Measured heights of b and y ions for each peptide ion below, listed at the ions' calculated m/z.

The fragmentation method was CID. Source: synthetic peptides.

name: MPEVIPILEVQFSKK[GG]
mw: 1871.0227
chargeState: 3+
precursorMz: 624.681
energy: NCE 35
#ProductMz	RA	annotation
1483.79	2	b13
1396.75	1	b12
1249.69	9	b11
1121.63	15	b10
1092.60	2	y8
1022.56	100	b9
979.52	9	y7
893.52	39	b8
871.00	56	y14²⁺
850.48	27	y6
822.47	26	y13²⁺
806.44	13	b14²⁺
780.43	58	b7
757.95	16	y12²⁺
751.41	90	y5
708.42	20	y11²⁺
667.35	9	b6
651.87	31	y10²⁺
603.35	15	y9²⁺
570.30	48	b5
546.81	29	y8²⁺
490.26	13	y7²⁺
476.28	65	y3
457.21	10	b4
425.74	24	y6²⁺
389.25	36	y2
376.21	17	y5²⁺
358.14	6	b3
312.18	3	y4²⁺
261.16	29	y1
229.10	4	b2

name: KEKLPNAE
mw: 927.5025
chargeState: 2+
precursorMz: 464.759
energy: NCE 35
#ProductMz	RA	annotation
800.41	100	y7
781.46	6	b7
710.42	12	b6
671.37	44	y6
543.28	25	y5
499.32	38	b4
430.19	94	y4
400.71	25	y7²⁺
391.23	88	b7²⁺
386.24	25	b3
355.71	19	b6²⁺
258.14	6	b2
219.10	12	y2
148.06	12	y1

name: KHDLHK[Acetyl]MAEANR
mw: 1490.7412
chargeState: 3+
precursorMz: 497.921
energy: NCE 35
#ProductMz	RA	annotation
861.42	5	y7
691.32	13	y6
682.33	100	y11²⁺
659.32	1	b11²⁺
631.33	6	b5
613.80	11	y10²⁺
602.30	3	b10²⁺
566.78	3	b9²⁺
560.28	15	y5
556.29	18	y9²⁺
489.24	28	y4
466.74	14	b7²⁺
431.22	11	y7²⁺
401.22	16	b6²⁺
381.19	5	b3
360.20	5	y3
346.16	1	y6²⁺
316.17	4	b5²⁺
289.16	1	y2
266.16	2	b2
245.12	1	y4²⁺
175.12	1	y1

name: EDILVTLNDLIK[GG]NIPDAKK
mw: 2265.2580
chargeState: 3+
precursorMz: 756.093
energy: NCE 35
#ProductMz	RA	annotation
1140.67	2	y9
1069.11	1	y18²⁺
1060.58	3	b18²⁺
1027.59	2	y8
1013.51	2	b9
1011.60	17	y17²⁺
961.02	1	b16²⁺
955.06	55	y16²⁺
898.49	43	b8
854.98	2	b14²⁺
848.98	100	y14²⁺
798.44	27	b13²⁺
785.45	2	y7
741.92	15	y12²⁺
741.41	3	b12²⁺
684.90	3	y11²⁺
671.36	3	b6
627.38	2	y10²⁺
570.84	3	y9²⁺
570.31	7	b5
558.32	6	y5
514.30	4	y8²⁺
471.24	5	b4
358.16	6	b3
346.24	2	y3
245.08	3	b2

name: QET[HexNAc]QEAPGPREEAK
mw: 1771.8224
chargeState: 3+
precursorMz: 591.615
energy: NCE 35
#ProductMz	RA	annotation
786.41	100	y7
778.35	14	b12²⁺
758.37	1	y12²⁺
542.28	1	y10²⁺
477.75	6	y9²⁺
442.24	1	y8²⁺
218.15	2	y2

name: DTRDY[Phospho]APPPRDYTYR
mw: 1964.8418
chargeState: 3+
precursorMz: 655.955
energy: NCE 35
#ProductMz	RA	annotation
896.37	11	b14²⁺
873.42	11	y6
802.28	44	b6
797.34	56	y12²⁺
739.83	78	y11²⁺
717.32	11	y5
682.79	33	b11²⁺
625.27	44	b10²⁺
602.29	56	y4
582.79	100	y9²⁺
534.27	44	y8²⁺
488.21	22	b4
485.74	22	y7²⁺
373.18	22	b3

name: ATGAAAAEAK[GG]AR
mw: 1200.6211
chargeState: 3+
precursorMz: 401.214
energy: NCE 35
#ProductMz	RA	annotation
688.37	2	y5
565.80	8	y11²⁺
559.33	5	y4
515.28	100	y10²⁺
488.29	4	y3
486.76	2	y9²⁺
451.25	7	y8²⁺
415.73	4	y7²⁺
380.21	7	y6²⁺
344.69	3	y5²⁺
301.15	1	b4
280.17	4	y4²⁺
246.16	5	y2
175.12	2	y1
173.09	13	b2

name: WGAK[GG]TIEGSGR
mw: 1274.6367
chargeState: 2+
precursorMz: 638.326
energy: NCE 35
#ProductMz	RA	annotation
1101.53	5	b10
1089.56	9	y10
1044.51	6	b9
1032.54	9	y9
961.51	21	y8
957.48	3	b8
900.46	26	b7
771.41	18	b6
719.37	100	y7
658.33	11	b5
618.32	42	y6
557.28	38	b4
551.27	5	b10²⁺
545.29	23	y10²⁺
522.76	9	b9²⁺
516.78	40	y9²⁺
505.24	48	y5
481.26	15	y8²⁺
479.24	2	b8²⁺
450.73	1	b7²⁺
376.19	53	y4
360.19	1	y7²⁺
319.17	6	y3
315.15	10	b3
253.12	1	y5²⁺
244.11	8	b2
232.14	7	y2

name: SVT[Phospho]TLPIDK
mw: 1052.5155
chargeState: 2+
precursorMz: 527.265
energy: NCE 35
#ProductMz	RA	annotation
907.42	3	b8
867.42	100	y7
792.39	2	b7
686.41	25	y6
679.31	1	b6
585.36	41	y5
582.25	13	b5
483.75	7	y8²⁺
472.28	88	y4
469.17	48	b4
434.21	40	y7²⁺
368.12	13	b3
343.71	4	y6²⁺
262.14	9	y2
187.11	23	b2